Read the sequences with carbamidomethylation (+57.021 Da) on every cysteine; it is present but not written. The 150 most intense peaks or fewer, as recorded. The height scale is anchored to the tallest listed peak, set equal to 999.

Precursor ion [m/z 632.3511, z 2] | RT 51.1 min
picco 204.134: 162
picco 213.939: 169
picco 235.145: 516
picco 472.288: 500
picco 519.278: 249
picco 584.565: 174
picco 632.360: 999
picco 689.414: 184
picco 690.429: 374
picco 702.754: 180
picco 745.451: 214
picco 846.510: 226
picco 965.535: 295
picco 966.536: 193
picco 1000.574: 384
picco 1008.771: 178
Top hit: IGQGYLIK[+72.0211]DGK
ID confidence: 40%
Could also be: anything else, 60%
Precursor neutral mass: 1262.688 Da
Interpreted peaks:
m/z 204.134: y2
m/z 519.278: y4
m/z 745.451: y6
m/z 965.535: y8
m/z 966.536: y8 iso1

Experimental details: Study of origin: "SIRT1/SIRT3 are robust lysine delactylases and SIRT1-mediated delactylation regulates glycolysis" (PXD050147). Derived from Homo sapiens. Sample details: strain: HepG2; material: cells; health: hepatoblastoma; genotype: SIRT1 knockout; extract: lysine lactylation peptide enrichment (pan anti-Kla). Proteolytic enzyme: trypsin. For these measurements the instrument was Q Exactive HF and fragmentation was done by HCD.